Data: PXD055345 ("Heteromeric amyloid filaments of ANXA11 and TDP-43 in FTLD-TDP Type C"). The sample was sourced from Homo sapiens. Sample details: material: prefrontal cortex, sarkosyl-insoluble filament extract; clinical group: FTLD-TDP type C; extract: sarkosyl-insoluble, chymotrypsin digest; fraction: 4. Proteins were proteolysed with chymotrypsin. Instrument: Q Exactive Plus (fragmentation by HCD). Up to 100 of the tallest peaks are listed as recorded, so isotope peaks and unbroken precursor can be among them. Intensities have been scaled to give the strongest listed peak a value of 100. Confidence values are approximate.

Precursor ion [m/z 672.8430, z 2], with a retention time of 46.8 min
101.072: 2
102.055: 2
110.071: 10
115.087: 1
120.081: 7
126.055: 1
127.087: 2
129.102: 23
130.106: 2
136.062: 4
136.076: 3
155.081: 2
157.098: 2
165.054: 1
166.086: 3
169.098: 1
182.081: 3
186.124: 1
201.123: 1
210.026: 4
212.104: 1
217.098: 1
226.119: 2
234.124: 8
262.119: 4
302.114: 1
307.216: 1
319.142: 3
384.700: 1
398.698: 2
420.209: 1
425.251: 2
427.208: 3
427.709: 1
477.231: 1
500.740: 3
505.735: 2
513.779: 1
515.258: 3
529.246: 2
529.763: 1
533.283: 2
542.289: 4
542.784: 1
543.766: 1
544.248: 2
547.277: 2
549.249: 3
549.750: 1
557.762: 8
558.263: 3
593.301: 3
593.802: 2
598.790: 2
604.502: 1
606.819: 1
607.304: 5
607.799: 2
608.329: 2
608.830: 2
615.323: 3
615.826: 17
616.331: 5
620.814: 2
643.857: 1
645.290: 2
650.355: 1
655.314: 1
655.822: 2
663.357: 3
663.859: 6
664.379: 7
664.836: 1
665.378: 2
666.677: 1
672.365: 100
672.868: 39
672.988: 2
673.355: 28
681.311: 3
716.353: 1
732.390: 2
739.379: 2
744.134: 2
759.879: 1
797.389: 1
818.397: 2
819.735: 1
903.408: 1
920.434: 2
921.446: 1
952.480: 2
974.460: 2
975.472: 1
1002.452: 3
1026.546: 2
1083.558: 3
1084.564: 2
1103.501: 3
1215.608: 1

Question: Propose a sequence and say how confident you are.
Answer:
- NFGPQHPAAHGVL: very strong

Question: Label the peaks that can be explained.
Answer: 425.251 y4, 664.379 y7, 1026.546 y10, 513.779 y10 2+, 1083.558 y11, 542.289 y11 2+, 615.826 y12 2+, 262.119 b2, 319.142 b3, 544.248 b5, 681.311 b6, 920.434 b9, 529.246 b10 2+, 557.762 b11 2+, 607.304 b12 2+, 302.114 b3-NH3, 903.408 b9-NH3, 549.249 b11-NH3 2+, 598.790 b12-NH3 2+, 234.124 a2, 533.283 internal PAAHGV, 101.072 immonium Q, 110.071 immonium H, 120.081 immonium F, 549.750 b11-NH3 2+ isotope, 558.263 b11 2+ isotope, 616.331 y12 2+ isotope, 665.378 y7 isotope, 1084.564 y11 isotope

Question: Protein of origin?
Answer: NADH dehydrogenase [ubiquinone] iron-sulfur protein 2, mitochondrial (NDUFS2, O75306), residues 83 to 95.

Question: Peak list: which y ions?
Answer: y4, y7, y10, y11 and y12.